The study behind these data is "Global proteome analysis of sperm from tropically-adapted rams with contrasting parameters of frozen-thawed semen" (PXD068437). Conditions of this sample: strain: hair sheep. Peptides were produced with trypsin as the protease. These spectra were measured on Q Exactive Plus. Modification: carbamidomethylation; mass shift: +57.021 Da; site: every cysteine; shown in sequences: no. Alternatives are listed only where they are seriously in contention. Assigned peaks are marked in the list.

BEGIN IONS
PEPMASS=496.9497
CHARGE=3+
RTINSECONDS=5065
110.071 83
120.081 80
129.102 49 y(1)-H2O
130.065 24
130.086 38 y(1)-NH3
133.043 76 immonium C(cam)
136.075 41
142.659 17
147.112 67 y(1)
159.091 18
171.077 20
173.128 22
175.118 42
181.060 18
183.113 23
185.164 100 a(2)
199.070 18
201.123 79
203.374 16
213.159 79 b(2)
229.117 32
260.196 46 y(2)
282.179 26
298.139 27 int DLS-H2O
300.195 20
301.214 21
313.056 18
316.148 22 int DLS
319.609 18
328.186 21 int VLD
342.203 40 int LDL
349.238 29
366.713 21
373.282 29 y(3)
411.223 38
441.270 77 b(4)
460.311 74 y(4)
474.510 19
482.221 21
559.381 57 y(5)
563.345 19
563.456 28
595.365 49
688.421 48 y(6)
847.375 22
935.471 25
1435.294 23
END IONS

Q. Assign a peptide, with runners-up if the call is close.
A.
- LVLDLSCEVSLLK - 0.99

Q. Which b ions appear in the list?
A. b2 and b4.

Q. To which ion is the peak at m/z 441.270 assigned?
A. The m/z 441.270 peak is b(4), meaning the first 4 residues (LVLD), charge 1+.